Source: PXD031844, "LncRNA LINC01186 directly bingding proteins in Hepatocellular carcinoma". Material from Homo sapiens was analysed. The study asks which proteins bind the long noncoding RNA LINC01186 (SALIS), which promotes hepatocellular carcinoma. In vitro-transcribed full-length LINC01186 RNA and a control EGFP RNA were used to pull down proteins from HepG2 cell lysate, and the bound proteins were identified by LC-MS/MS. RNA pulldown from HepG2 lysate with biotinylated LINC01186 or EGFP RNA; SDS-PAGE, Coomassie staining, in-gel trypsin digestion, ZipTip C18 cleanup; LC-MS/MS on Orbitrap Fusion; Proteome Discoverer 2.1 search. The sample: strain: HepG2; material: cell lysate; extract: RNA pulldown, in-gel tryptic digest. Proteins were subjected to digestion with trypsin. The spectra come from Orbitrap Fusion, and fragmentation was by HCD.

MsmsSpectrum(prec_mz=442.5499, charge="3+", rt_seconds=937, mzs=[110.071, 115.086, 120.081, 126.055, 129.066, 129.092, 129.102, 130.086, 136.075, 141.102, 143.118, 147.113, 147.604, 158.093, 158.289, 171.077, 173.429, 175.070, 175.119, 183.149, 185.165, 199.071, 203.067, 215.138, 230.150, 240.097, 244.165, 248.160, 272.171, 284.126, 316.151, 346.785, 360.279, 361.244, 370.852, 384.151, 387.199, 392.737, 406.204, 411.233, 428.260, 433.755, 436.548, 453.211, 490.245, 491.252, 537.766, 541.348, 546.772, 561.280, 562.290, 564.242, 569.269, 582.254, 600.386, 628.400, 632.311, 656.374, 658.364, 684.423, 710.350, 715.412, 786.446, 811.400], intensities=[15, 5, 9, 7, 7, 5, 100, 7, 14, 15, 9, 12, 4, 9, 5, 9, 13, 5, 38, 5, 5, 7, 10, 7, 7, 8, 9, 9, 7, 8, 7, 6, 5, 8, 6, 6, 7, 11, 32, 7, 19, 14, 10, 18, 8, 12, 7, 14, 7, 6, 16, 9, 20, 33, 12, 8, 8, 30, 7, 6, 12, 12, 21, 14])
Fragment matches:
- 175.119: y1
- 453.211: y3
- 582.254: y4
- 710.350: y5
- 811.400: y6
- 406.204: y6²⁺
- 491.252: y8²⁺
- 370.852: y9³⁺
- 158.093: y1-NH3
- 564.242: y4-H2O
- 546.772: y9-H2O²⁺
- 199.071: b2-NH3
- 384.151: b4-H2O
- 436.548: precursor-H2O³⁺
- 136.075: immonium Y
Rank 1: QSEGLTKEYDR [0.99]
Modified residues: none
Theoretical neutral mass: 1324.6259 Da
Error: +1.5 ppm
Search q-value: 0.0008
Protein match: B-cell receptor-associated protein 31 (BCAP31, P51572)
Position in protein: 215-225
Order taken from the database: Q1-S2, G4-L5, Y9-D10